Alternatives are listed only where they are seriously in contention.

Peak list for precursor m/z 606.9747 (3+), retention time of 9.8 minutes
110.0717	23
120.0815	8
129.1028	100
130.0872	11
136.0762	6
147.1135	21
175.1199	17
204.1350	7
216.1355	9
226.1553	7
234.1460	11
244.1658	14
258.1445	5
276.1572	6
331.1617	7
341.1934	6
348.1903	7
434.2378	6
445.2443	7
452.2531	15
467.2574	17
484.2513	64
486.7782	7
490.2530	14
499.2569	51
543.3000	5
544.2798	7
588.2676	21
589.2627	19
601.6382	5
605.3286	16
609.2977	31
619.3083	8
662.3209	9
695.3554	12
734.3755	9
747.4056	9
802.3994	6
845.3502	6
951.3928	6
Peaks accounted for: 147.1135 (y1 +K); 204.1350 (y2 +G); 341.1934 (y3 +H); 734.3755 (y6 +HQQ); 695.3554 (y12++); 802.3994 (y14++ +DV); 216.1355 (b2 +SK); 331.1617 (b3 +D); 129.1028 (y1-H2O); 130.0872 (y1-NH3); 110.0717 (H immonium)
Sequence: SKDVIEEGQVHQQHGK 0.90
Modified residues: none
Theoretical neutral mass: 1817.9020 Da
Precursor error: +0.1 ppm
Backbone bonds with an ion: 7 of 15
Measured neutral mass: 1817.902 Da

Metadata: Digestion of the proteins employed trypsin. The peptide ions were fragmented by HCD.